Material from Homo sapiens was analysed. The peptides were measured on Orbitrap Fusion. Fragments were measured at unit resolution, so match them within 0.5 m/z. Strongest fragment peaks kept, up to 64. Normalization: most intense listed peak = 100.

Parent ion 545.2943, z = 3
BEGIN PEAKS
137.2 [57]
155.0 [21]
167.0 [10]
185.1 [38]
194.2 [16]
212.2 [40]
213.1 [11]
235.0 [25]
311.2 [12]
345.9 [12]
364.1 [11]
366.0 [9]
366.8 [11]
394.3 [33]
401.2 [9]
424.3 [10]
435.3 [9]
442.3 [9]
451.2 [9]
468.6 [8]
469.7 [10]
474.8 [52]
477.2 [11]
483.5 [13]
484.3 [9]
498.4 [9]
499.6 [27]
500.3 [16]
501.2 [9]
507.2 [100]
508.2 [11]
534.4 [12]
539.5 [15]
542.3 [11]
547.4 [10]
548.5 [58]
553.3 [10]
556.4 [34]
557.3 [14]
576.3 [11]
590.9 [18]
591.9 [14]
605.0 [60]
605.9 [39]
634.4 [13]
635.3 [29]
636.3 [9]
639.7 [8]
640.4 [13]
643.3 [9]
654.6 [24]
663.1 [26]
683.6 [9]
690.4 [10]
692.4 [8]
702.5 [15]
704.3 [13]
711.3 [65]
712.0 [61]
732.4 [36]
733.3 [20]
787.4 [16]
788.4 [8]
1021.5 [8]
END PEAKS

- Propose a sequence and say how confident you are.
  DPPHR[Label:13C(6)15N(4)]PHPHELVGK[Label:13C(6)15N(2)]
Confidence in the match: 99%
Other contenders: n/a

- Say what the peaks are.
  155.0: y1, 212.2: y2, 311.2: y3, 553.3: y5, 690.4: y6, 345.9: y6++, 787.4: y7, 394.3: y7++, 1021.5: y9, 663.1: y11++, 711.3: y12++, 474.8: y12+++, 507.2: y13+++, 137.2: y1-H2O, 194.2: y2-H2O, 468.6: y12-H2O+++, 692.4: b6-H2O, 185.1: a2, 424.3: y4 or b7++, 539.5: precursor-H2O+++, 788.4: y7 M+1

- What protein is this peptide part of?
  Transcription factor p65 (RELA, Q04206), residues 80 to 93.

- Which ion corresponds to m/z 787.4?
  The identity of the m/z 787.4 peak is y7: the last 7 residues (PHELVGK), charge 1+.

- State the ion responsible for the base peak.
  At m/z 507.2: y13+++, corresponding to the last 13 residues (PPHRPHPHELVGK), charge 3+.